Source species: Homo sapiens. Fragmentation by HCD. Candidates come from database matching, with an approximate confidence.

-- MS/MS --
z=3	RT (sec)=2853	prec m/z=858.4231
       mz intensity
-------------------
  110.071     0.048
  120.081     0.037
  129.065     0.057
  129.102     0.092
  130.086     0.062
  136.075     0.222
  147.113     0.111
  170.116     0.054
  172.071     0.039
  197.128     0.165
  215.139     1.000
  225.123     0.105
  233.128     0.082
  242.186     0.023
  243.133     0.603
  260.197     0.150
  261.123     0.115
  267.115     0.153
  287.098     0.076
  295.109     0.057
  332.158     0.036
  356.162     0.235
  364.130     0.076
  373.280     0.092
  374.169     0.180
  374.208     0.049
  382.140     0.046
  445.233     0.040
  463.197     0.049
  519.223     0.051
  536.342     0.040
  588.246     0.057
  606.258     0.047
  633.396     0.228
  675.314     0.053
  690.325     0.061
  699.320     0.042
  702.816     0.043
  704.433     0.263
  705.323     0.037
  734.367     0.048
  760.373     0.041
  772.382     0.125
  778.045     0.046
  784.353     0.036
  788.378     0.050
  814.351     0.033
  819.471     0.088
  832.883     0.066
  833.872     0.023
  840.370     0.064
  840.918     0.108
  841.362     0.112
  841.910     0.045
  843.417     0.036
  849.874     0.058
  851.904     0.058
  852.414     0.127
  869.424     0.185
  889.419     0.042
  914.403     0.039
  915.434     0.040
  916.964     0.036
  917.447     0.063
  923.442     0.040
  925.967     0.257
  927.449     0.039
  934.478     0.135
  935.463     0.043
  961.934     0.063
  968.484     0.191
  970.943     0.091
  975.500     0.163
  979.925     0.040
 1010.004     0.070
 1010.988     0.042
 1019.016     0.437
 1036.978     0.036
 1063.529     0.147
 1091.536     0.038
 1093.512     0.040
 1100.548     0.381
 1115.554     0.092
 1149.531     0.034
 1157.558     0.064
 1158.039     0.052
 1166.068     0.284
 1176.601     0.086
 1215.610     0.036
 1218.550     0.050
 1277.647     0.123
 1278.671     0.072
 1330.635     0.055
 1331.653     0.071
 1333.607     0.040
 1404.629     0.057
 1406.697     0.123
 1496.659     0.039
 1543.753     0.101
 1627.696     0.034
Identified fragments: 147.113 -> y1 +K, 260.197 -> y2 +L, 373.280 -> y3 +I, 536.342 -> y4 +Y, 633.396 -> y5 +P, 704.433 -> y6 +A, 934.478 -> y8 +DD, 1063.529 -> y9 +E, 1176.601 -> y10 +L, 1277.647 -> y11 +T, 1406.697 -> y12 +E, 1543.753 -> y13 +H, 772.382 -> y13 2+, 840.918 -> y14 2+ +H, 869.424 -> y15 2+ +G, 925.967 -> y16 2+ +I, 975.500 -> y17 2+ +V, 1019.016 -> y18 2+ +S, 1100.548 -> y19 2+ +Y, 1166.068 -> y20 2+ +M, 243.133 -> b2 +EI, 374.169 -> b3 +M, 699.320 -> b12 2+, 970.943 -> b17 2+, 129.102 -> y1-H2O, 130.086 -> y1-NH3, 242.186 -> y2-H2O, 916.964 -> y16-H2O 2+, 1010.004 -> y18-H2O 2+, 1091.536 -> y19-H2O 2+, 225.123 -> b2-H2O, 356.162 -> b3-H2O, 519.223 -> b4-H2O, 606.258 -> b5-H2O, 705.323 -> b6-H2O, 690.325 -> b12-H2O 2+, 961.934 -> b17-H2O 2+, 215.139 -> a2, 852.414 -> precursor-H2O 3+, 233.128 -> int. PY-CO, 261.123 -> int. PY, 267.115 -> int. MY-CO, 295.109 -> int. MY, 332.158 -> int. APY, 364.130 -> int. MYS-H2O, 374.208 -> int. PYI, 382.140 -> int. MYS, 445.233 -> int. IGHH, 110.071 -> imm. H, 136.075 -> imm. Y
Possible peptides:
  EIMYSVIGHHETLEDDAPYILK, confident, 99%
Mods: none | Precursor mass error: -1.7 ppm | Protein match: Carbohydrate sulfotransferase 10 (CHST10, O43529) | Observed mass: 2572.247 Da | Order not fixed by the main ion series: E1-I2